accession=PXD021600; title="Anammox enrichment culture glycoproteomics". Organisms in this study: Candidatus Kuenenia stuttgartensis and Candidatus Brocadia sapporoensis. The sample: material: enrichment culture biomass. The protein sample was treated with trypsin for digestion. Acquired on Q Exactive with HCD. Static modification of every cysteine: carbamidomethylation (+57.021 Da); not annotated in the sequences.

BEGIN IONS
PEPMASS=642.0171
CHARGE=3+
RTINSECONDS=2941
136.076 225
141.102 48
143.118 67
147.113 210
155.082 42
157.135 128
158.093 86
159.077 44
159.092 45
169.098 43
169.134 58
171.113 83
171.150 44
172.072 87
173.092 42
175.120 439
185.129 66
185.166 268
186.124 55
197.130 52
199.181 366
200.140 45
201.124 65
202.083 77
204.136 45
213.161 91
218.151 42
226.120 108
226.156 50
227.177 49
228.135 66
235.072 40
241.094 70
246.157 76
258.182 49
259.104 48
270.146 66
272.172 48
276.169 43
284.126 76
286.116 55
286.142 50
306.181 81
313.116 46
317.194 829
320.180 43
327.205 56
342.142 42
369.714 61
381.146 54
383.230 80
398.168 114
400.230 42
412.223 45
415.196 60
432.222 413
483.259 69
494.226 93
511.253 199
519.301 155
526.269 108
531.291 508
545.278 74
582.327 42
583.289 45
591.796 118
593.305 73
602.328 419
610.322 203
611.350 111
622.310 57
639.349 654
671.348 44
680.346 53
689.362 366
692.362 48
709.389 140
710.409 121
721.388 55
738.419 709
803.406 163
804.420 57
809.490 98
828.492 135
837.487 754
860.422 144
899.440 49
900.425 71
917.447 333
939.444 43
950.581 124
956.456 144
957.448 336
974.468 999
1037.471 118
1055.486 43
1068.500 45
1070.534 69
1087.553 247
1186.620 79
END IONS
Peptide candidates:
  KPGENIVVIGGGNSAVDAAR - very high, 99%
Precursor mass error: +6.3 ppm; Cleavages seen: 17 of 19; Protein: Putative NAD(P) oxidoreductase, FAD-containing subunit (KsCSTR_29670, Q1Q5P1); Position in protein: 246-265; Organism: Kuenenia stuttgartiensis; Precursor neutral mass: 1923.029 Da; Order not shown by the fragments: K1-P2, G3-E4
Matched peaks: IG-CO internal 143.118, PG internal 155.082, y1-NH3+ 158.093, SA internal 159.077, IG internal 171.113, GN internal 172.072, y1+ 175.120, IV-CO internal 185.166, NI-CO internal 200.140, NS internal 202.083, IV internal 213.161, b2+ 226.156, NI internal 228.135, GNS-H2O internal 241.094, y2+ 246.157, GNS internal 259.104, PGE internal 284.126, GGGN internal 286.116, AVD internal 286.142, y3+ 317.194, b6++ 320.180, NIV internal 327.205, b7++ 369.714, PGEN internal 398.168, b4+ 412.223, y4-NH3+ 415.196, y4+ 432.222, PGENI internal 511.253, b5+ 526.269, y5+ 531.291, y6+ 602.328, PGENIV internal 610.322, a6+ 611.350, b6+ 639.349, y7-H2O+ 671.348, y7+ 689.362, b7-NH3+ 721.388, b7+ 738.419, y8+ 803.406, b17++ 804.420, a8+ 809.490, b8+ 837.487, y9+ 860.422, y10-H2O+ 899.440, y10-NH3+ 900.425, y10+ 917.447, y11-H2O+ 956.456, y11-NH3+ 957.448, y11+ 974.468, y12-NH3+ 1070.534, y12+ 1087.553, y13+ 1186.620